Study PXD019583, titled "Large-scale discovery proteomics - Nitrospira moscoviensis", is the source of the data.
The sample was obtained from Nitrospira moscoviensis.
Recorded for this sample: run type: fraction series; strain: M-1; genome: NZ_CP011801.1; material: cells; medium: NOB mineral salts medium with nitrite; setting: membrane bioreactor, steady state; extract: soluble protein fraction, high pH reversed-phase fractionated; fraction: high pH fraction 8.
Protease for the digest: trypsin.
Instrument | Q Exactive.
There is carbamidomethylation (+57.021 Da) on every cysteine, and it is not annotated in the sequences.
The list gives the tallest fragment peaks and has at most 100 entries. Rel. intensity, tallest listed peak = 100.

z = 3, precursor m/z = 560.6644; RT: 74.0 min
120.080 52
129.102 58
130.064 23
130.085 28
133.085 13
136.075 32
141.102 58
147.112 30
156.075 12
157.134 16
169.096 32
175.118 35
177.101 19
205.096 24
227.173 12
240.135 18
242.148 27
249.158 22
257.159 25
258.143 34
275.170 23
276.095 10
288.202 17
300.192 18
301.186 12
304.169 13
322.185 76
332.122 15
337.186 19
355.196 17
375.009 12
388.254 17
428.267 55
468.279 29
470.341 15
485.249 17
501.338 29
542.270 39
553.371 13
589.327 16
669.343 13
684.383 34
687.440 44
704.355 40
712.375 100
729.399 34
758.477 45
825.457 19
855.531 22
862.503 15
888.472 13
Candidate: ALHYGLGIPASVLLQK, very high, 99%
Elemental formula: C79H130N20O20
Theoretical neutral mass: 1678.9770 Da
Mass error: -3.4 ppm
Share of listed intensity explained: 66%
Bonds covered: 11 of 15
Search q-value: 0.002
Organism: Nitrospira moscoviensis
Stretches of unproven order: A1-H3, L6-G7, S11-V12
Ions assigned: b7 = 712.375 | b3 = 322.185 | y1-H2O = 129.102 | PA-CO internal = 141.102 | y8^2 = 428.267 | y7 = 758.477 | y6 = 687.440 | b5 = 542.270 | a7 = 684.383 | y2-NH3 = 258.143 | Y immonium = 136.075 | PA internal = 169.096 | y1 = 147.112 | y4 = 501.338 | PASVL internal = 468.279 | y1-NH3 = 130.085 | LQ internal = 242.148 | y2-H2O = 257.159 | y2 = 275.170 | y8 = 855.531 | b8 = 825.457 | SVL internal = 300.192 | b4 = 485.249 | PASV internal = 355.196 | y3 = 388.254 | a2 = 157.134 | LL internal = 227.173